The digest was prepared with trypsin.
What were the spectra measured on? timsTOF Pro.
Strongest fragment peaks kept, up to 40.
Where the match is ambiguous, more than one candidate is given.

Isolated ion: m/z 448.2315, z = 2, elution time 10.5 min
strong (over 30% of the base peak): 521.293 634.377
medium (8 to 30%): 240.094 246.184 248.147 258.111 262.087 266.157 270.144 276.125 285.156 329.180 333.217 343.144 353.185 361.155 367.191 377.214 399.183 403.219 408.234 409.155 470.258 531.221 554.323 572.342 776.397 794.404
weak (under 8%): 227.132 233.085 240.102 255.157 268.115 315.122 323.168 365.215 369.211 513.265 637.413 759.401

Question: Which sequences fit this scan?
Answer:
1. TC(+57.02)LSTSVK (confidence 0.99)

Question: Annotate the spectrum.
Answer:
- y2, 246.18
- y3, 333.22
- y5, 521.29
- y6, 634.38
- y7, 794.40
- b2, 262.09
- y7-H2O, 776.40
- int(C(+57.02)LS-H2O), 343.14
- int(C(+57.02)LS), 361.16

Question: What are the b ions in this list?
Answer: b2.

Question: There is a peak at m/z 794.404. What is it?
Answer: m/z 794.404 corresponds to y7, i.e. the last 7 residues (CLSTSVK), charge 1+.

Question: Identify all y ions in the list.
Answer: y2, y3, y5, y6 and y7.